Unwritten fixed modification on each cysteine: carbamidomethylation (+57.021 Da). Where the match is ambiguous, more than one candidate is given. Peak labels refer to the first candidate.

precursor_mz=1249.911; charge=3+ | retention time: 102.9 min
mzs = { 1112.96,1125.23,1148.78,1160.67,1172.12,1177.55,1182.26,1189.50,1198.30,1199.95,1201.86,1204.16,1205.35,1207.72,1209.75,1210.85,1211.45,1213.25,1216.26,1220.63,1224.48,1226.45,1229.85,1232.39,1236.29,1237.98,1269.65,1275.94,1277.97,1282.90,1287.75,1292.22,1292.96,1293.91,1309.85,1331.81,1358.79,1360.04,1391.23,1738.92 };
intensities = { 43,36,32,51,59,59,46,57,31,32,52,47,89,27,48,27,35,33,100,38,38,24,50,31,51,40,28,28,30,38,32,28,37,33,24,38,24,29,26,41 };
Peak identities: -
Interpretation: unknown

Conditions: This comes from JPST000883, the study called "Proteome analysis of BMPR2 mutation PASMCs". Derived from Mus musculus. The sample: material: pulmonary artery smooth muscle cells; treatment: hypoxia. Digestion was done with trypsin. Spectra from Orbitrap Fusion ETD. The fragment scans are low resolution (about ±0.5 m/z).